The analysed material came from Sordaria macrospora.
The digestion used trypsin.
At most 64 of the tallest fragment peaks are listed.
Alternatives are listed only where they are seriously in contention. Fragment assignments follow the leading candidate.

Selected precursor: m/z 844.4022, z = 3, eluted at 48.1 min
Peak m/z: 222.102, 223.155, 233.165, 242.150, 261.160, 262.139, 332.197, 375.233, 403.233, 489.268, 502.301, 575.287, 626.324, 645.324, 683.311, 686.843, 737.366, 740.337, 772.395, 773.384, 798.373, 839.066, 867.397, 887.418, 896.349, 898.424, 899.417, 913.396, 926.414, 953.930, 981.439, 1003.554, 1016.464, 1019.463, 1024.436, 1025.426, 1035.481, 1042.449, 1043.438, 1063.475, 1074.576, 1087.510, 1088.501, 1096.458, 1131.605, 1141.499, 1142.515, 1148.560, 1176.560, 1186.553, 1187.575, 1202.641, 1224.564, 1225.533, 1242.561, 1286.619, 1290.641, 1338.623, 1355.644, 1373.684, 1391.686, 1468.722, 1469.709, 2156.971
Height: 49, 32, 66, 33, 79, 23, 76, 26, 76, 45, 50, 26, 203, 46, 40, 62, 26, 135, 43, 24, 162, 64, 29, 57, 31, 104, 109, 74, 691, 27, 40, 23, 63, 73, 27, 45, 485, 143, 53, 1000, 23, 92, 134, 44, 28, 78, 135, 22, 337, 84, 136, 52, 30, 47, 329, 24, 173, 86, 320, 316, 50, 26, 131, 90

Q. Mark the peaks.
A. 262.139 = y2+, 489.268 = y4+, 626.324 = y5+, 798.373 = y7+, 913.396 = y8+, 1042.449 = y9+, 1141.499 = y10+, 1242.561 = y11+, 1355.644 = y12+, 1468.722 = y13+, 683.311 = b5+, 740.337 = b6+, 926.414 = b7+, 1063.475 = b8+, 1176.560 = b9+, 645.324 = b10++, 2156.971 = b18+, 1024.436 = y9-H2O+, 1025.426 = y9-NH3+, 1224.564 = y11-H2O+, 1225.533 = y11-NH3+, 1338.623 = y12-NH3+, 686.843 = b11-H2O++, 887.418 = b15-NH3++, 898.424 = a7+, 1035.481 = a8+, 1148.560 = a9+

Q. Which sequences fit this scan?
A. RYEAYGWHILTVEDGDHNLDK, 99%
Probable co-eluting peptide: FIAAVVAENGSGPNVNK (2+), giving 261.160 = b2+, 332.197 = b3+, 403.233 = b4+, 502.301 = b5+, 772.395 = y8+